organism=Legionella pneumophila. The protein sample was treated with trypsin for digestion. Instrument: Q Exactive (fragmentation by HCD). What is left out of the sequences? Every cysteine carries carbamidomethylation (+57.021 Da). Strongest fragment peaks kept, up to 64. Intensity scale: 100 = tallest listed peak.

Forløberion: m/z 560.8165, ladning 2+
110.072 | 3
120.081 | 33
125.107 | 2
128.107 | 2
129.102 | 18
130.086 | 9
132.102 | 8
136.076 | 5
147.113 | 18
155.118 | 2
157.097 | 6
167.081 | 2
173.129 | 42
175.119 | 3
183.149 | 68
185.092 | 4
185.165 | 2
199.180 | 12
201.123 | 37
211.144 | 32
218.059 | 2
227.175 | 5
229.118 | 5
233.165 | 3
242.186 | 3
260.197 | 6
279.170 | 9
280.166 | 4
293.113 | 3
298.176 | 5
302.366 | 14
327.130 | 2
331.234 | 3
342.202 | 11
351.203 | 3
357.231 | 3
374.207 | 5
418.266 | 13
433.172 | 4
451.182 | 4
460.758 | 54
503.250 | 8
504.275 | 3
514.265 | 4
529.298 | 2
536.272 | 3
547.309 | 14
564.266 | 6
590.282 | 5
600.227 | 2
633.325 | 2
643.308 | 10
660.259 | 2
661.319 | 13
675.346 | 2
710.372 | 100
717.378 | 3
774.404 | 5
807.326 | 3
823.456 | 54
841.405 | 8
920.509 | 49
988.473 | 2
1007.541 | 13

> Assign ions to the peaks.
147.113 is y1; 260.197 is y2; 331.234 is y3; 418.266 is y4; 547.309 is y5; 710.372 is y6; 823.456 is y7; 920.509 is y8; 460.758 is y8^2+; 1007.541 is y9; 504.275 is y9^2+; 201.123 is b2; 298.176 is b3; 129.102 is y1-18; 130.086 is y1-17; 242.186 is y2-18; 529.298 is y5-18; 280.166 is b3-18; 173.129 is a2; 157.097 is internal SP-28; 167.081 is internal SP-18; 183.149 is internal PL-28; 185.092 is internal SP; 211.144 is internal PL; 293.113 is internal YE; 374.207 is internal PLY; 451.182 is internal YESA; 503.250 is internal PLYE; 590.282 is internal PLYES; 661.319 is internal PLYESA; 136.076 is imm(Y)

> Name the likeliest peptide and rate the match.
1) ISPLYESAIK [99%]

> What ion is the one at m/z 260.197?
m/z 260.197 is assigned as y2, that is, the last 2 residues (IK), charge 1+.

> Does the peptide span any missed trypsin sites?
No missed cleavages.

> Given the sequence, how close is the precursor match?
With a calculated m/z of 560.8161, the error comes to +0.8 ppm.

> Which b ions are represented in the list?
b2 and b3.